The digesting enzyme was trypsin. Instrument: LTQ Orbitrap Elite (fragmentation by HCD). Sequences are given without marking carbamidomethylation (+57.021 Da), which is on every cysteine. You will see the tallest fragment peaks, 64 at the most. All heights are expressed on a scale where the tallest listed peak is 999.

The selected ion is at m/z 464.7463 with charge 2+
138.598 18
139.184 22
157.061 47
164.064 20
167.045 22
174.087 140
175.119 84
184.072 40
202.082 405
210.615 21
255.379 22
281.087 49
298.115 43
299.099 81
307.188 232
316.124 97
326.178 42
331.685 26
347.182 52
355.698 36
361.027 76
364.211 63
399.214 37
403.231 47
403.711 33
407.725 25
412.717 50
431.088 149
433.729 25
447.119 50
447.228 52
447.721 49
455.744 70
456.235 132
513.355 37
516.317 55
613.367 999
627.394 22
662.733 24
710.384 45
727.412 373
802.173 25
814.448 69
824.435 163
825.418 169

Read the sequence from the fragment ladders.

Charge 2+ and m/z 464.7463 put the neutral mass of the precursor at 927.478 Da.

We read the y series from the C-terminus, starting from water plus a proton (19.018):
y1 175.119: +156.101 = R
y(n) 403.231: +228.112 = possibly D + L/I, or E + V, or M + P (order not shown)
y(n) 516.317: +113.086 = L/I
y(n) 613.367: +97.050 = P
y(n) 727.412: +114.045 = N
y(n) 814.448: +87.036 = S
The whole peptide (MH+) lies 114.04 above the last y ion, matching N

b series, N-terminal end first, starting from the mass of a proton (1.007):
b2 202.082: +201.075 = possibly N + S (order not shown)
b3 316.124: +114.042 = N

Combined: NSNPL{228.112}R. These steps give only the mass of each gap. I and L are not distinguished.

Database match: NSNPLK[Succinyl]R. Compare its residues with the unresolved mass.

228.112 = K[Succinyl] (calculated 228.111)
The peptide's calculated mass is 927.477 Da.

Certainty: 0.99
Labelled peaks: {"y1": 175.119, "y2": 403.231, "y3": 516.317, "y4": 613.367, "y4^2": 307.188, "y5": 727.412, "y5^2": 364.211, "y6": 814.448, "y6^2": 407.725, "b2": 202.082, "b3": 316.124, "y5-NH3": 710.384, "y5-NH3^2": 355.698, "y6-NH3^2": 399.214, "b2-H2O": 184.072, "b3-H2O": 298.115, "b3-NH3": 299.099, "a2": 174.087, "precursor-H2O^2": 455.744, "precursor-NH3^2": 456.235}